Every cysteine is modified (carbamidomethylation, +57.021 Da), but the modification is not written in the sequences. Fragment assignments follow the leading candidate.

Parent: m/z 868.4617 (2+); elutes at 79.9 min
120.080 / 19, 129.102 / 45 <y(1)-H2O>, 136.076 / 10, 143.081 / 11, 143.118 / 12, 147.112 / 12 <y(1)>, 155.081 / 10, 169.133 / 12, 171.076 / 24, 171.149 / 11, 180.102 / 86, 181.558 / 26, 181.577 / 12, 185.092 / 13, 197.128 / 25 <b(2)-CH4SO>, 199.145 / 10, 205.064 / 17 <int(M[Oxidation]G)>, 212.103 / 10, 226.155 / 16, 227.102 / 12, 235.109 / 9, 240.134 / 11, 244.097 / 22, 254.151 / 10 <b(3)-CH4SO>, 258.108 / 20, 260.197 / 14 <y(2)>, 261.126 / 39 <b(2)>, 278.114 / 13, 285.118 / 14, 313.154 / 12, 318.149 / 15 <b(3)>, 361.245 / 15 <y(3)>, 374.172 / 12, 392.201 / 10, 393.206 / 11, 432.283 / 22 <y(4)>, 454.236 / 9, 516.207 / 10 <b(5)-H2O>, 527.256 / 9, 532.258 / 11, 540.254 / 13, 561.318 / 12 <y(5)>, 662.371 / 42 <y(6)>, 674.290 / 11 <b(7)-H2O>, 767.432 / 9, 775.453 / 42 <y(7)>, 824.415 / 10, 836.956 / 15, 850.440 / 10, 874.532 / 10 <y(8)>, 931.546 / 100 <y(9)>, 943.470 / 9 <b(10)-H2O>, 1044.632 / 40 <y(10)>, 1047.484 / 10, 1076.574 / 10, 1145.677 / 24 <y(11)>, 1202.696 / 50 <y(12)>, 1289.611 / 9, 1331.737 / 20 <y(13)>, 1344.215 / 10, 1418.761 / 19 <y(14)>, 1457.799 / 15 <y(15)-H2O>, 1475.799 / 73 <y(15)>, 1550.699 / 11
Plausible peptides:
#1 IM[Oxidation]GSEGTLGVITEATIK (confident, 99%)
Mass error: +0.9 ppm | Share of listed intensity explained: 55% | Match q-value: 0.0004 | Source protein: Alkyldihydroxyacetonephosphate synthase, peroxisomal (AGPS, O00116) | Taxon: Homo sapiens | Stretches of unproven order: I1-M2

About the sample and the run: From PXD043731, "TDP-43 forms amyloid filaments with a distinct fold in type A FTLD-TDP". Derived from Homo sapiens. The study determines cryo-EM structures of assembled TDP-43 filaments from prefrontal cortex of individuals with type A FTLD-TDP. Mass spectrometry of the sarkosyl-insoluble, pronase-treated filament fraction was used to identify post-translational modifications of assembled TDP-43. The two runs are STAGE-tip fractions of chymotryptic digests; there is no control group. The digesting enzyme was chymotrypsin. Acquired on Orbitrap Eclipse with HCD.